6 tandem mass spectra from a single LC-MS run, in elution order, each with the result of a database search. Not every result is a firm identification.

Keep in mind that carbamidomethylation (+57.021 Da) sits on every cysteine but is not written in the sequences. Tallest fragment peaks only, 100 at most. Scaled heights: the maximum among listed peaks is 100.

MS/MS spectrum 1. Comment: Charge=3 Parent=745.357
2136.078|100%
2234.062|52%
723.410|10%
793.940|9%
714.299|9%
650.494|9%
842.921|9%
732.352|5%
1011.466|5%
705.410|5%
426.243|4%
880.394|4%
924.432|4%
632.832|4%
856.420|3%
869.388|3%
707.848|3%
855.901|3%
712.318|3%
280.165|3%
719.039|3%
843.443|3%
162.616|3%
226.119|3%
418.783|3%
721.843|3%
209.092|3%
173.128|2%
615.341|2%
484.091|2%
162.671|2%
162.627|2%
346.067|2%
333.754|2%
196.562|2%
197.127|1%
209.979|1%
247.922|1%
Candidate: REDSPEPLSPVS[Phospho]HPISPPGR (prob. 75%); else REDSPEPLSPVSHPIS[Phospho]PPGR (prob. 10%); else REDSPEPLS[Phospho]PVSHPISPPGR (prob. 5%)
Too few site-determining ions to place the modification firmly.
Fragment matches, taking the likeliest candidate:
| m/z | ion |
|---|---|
| 426.243 | y4 |
| 714.299 | b6 |
| 723.410 | y7 |
| 843.443 | y8-17 |
| 924.432 | b8 |
| 1011.466 | b9 |

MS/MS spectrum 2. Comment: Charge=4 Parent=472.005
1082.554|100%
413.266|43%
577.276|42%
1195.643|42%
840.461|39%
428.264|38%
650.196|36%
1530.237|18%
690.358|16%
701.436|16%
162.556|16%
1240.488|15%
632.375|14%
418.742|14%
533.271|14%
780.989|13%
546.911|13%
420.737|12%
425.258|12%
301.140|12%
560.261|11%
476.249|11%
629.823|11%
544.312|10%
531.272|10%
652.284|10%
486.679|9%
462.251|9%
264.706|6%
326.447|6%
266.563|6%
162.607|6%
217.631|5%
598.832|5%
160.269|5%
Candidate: KWFDLINQHKEDLAK (prob. 90%)
Monoisotopic mass: 1883.9894 Da
Share of listed intensity explained: 46%
Fragment matches:
| m/z | ion |
|---|---|
| 420.737 | y7(2+) |
| 462.251 | b3 |
| 476.249 | y8-17(2+) |
| 533.271 | y9-17(2+) |
| 560.261 | b4-17 |
| 577.276 | b4 |
| 690.358 | b5 |
| 840.461 | y7 |
| 1082.554 | y9 |
| 1195.643 | y10 |

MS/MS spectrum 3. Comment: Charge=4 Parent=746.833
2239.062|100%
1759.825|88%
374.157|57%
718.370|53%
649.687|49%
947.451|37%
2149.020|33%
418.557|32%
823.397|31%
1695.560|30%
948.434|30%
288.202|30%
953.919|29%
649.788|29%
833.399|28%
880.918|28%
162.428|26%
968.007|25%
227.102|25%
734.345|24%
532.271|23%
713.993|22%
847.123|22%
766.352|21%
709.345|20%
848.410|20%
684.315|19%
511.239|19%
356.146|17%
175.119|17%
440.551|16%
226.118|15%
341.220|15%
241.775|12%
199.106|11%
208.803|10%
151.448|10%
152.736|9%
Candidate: KHGAYGKNDCEASLIDM[Oxidation]MNDSVEDLR (prob. 75%); else KHGAYGKNDCEASLIDMM[Oxidation]NDSVEDLR (prob. 10%)
Too few site-determining ions to place the modification firmly.
Fragment matches, taking the likeliest candidate:
| m/z | ion |
|---|---|
| 175.119 | y1 |
| 288.202 | y2 |
| 511.239 | b14(3+) |
| 532.271 | y4 |
| 718.370 | y6 |
| 766.352 | b14(2+) |
| 833.399 | y7 |
| 947.451 | y8 |
| 953.919 | b17(2+) |
| 1759.825 | b16 |

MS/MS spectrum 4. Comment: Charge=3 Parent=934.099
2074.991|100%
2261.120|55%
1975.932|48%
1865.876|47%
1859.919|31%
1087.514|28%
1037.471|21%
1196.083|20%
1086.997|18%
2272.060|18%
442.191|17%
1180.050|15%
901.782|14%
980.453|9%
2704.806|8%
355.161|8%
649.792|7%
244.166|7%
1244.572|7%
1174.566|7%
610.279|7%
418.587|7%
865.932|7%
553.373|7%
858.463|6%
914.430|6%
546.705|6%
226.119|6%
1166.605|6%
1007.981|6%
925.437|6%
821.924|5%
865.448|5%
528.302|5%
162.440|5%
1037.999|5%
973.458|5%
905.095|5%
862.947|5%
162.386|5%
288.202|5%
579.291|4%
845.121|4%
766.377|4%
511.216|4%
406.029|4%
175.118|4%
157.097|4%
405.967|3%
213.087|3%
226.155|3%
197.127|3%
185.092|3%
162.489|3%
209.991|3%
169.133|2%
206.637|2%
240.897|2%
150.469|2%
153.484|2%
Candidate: SPQESVVDMSPVESFRS[Phospho]PSKEELR (prob. 70%); else SPQESVVDMSPVES[Phospho]FRSPSKEELR (prob. 15%); else other (prob. 15%)
Too few site-determining ions to place the modification firmly.
Fragment matches, taking the likeliest candidate:
| m/z | ion |
|---|---|
| 157.097 | a2 |
| 169.133 | PV-28 internal |
| 175.118 | y1 |
| 185.092 | b2 |
| 197.127 | PV internal |
| 226.119 | PQ internal |
| 288.202 | y2 |
| 355.161 | PQE internal |
| 442.191 | b4 |
| 511.216 | b5-18 |
| 610.279 | b6-18 |
| 821.924 | y14-98(2+) |
| 858.463 | y7 |
| 865.448 | y15-98(2+) |
| 914.430 | y15(2+) |
| 1037.471 | y17(2+) |
| 1086.997 | y18(2+) |
| 1180.050 | y20(2+) |
| 1244.572 | y21(2+) |
| 1975.932 | y17-98 |
| 2261.120 | y20-98 |
| 2272.060 | y19 |

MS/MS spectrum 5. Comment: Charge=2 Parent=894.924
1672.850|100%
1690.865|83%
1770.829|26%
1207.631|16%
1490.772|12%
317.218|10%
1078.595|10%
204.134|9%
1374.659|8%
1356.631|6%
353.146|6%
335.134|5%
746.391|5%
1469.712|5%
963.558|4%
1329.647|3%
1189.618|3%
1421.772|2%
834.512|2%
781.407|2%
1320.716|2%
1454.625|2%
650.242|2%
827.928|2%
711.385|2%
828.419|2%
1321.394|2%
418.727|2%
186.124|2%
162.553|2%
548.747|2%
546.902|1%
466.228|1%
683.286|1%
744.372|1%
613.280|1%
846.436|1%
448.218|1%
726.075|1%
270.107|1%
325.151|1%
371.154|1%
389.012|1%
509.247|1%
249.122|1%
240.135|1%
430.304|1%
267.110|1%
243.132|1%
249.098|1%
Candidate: EAS[Phospho]TLEDETRFILGK (prob. 99%)
Monoisotopic mass: 1787.8343 Da
Share of listed intensity explained: 26%
Fragment matches:
| m/z | ion |
|---|---|
| 186.124 | y2-18 |
| 204.134 | y2 |
| 270.107 | b3-98 |
| 317.218 | y3 |
| 371.154 | b4-98 |
| 430.304 | y4 |
| 613.280 | b6-98 |
| 711.385 | y12(2+) |
| 744.372 | b13-98(2+) |
| 781.407 | y14-98(2+) |
| 834.512 | y7 |
| 963.558 | y8 |
| 1078.595 | y9 |
| 1189.618 | y10-18 |
| 1207.631 | y10 |
| 1320.716 | y11 |
| 1374.659 | b12-98 |
| 1421.772 | y12 |
| 1454.625 | b12-18 |
| 1490.772 | y13-98 |

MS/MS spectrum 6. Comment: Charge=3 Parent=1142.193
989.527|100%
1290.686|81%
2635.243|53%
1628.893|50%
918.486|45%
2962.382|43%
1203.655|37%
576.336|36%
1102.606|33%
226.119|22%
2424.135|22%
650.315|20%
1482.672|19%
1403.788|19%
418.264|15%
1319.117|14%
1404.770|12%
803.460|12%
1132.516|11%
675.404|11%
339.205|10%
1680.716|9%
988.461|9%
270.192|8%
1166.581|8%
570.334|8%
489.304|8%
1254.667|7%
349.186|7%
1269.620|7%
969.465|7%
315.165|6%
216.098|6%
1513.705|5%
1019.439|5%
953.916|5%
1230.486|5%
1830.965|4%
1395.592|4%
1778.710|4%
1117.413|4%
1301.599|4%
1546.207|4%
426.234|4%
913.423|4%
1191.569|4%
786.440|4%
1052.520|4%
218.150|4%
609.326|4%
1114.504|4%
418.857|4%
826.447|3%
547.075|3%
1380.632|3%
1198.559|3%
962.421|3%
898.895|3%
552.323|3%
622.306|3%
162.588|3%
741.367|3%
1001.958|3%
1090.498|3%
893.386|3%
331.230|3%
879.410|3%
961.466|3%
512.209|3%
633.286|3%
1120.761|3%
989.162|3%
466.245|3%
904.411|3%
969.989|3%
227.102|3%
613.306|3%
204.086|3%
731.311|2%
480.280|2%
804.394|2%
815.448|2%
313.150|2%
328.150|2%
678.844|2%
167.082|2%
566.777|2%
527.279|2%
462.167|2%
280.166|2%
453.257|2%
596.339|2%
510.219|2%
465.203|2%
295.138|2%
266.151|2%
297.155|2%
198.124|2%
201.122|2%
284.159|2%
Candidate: RLSNVS[Phospho]S[Phospho]SGSINMTDSPQLSTLADQVSASLAK (prob. 25%); else RLSNVS[Phospho]SS[Phospho]GSINMTDSPQLSTLADQVSASLAK (prob. 25%); else RLSNVSS[Phospho]S[Phospho]GSINMTDSPQLSTLADQVSASLAK (prob. 15%); else RLS[Phospho]NVS[Phospho]SSGSINMTDSPQLSTLADQVSASLAK (prob. 5%); else other (prob. 30%)
Too few site-determining ions to place the modification firmly.
Fragment matches, taking the likeliest candidate:
| m/z | ion |
|---|---|
| 198.124 | PQ-28 internal |
| 201.122 | y2-17 |
| 218.150 | y2 |
| 226.119 | PQ internal |
| 270.192 | b2 |
| 295.138 | SPQ-18 internal |
| 297.155 | LSN-18 internal |
| 313.150 | SPQ internal |
| 315.165 | LSN internal |
| 331.230 | y3 |
| 339.205 | PQL internal |
| 418.264 | y4 |
| 426.234 | SPQL internal |
| 453.257 | b4-18 |
| 462.167 | NMTD internal |
| 489.304 | y5 |
| 527.279 | PQLST internal |
| 552.323 | b5-18 |
| 570.334 | b5 |
| 576.336 | y6 |
| 675.404 | y7 |
| 786.440 | y8-17 |
| 803.460 | y8 |
| 893.386 | b8-98 |
| 918.486 | y9 |
| 962.421 | b18-98(2+) |
| 989.527 | y10 |
| 1102.606 | y11 |
| 1117.413 | b10-18 |
| 1203.655 | y12 |
| 1230.486 | b11-18 |
| 1290.686 | y13 |
| 1395.592 | b13-98 |
| 1403.788 | y14 |
| 1628.893 | y16 |
| 1830.965 | y18 |

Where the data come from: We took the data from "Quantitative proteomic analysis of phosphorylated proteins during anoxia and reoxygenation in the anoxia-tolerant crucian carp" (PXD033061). The biological source of the sample is Carassius carassius. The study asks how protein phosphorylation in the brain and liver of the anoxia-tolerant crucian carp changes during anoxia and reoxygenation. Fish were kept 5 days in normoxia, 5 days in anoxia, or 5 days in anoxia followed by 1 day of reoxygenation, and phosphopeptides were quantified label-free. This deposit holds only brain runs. Peptides were generated by digestion with trypsin. Mass spectrometer: Q Exactive.